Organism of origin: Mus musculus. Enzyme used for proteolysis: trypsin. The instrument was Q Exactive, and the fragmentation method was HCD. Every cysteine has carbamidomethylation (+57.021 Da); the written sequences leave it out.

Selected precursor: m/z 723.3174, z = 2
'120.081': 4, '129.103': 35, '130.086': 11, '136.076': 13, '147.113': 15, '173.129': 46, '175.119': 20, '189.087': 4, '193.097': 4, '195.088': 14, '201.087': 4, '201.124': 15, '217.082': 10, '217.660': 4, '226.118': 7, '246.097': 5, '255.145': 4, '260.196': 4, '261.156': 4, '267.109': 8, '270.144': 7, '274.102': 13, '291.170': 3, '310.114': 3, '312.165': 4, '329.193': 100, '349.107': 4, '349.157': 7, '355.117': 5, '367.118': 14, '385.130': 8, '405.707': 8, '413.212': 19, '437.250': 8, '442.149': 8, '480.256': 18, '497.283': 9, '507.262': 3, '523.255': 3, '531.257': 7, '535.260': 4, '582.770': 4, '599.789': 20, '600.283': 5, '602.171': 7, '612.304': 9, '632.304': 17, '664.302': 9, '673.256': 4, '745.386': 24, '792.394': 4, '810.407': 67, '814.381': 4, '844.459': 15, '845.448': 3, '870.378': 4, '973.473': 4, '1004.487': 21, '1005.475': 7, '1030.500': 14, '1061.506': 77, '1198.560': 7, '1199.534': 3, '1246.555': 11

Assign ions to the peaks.
175.119 y1 +R, 329.193 y3 +GP, 531.257 y5 +SD, 632.304 y6 +T, 745.386 y7 +L, 844.459 y8 +V, 1004.487 y9 +C, 1061.506 y10 +G, 1198.560 y11 +H, 599.789 y11 2+, 385.130 b3 +CSH, 442.149 b4 +G, 602.171 b5 +C, 255.145 y2-NH3, 312.165 y3-NH3, 367.118 b3-H2O, 189.087 internal-TS, 195.088 internal-HG, 355.117 internal-HGC

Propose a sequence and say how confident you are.
1) CSHGCVLTSDGPR	0.99

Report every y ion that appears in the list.
y1, y3, y5, y6, y7, y8, y9, y10 and y11.

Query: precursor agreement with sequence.
The error is +1.0 ppm, given a calculated m/z of 723.3166.

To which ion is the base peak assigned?
m/z 329.193 = y3; the last 3 residues (GPR), charge 1+.

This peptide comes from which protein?
Pro-epidermal growth factor (Egf, P01132), residues 414 to 426.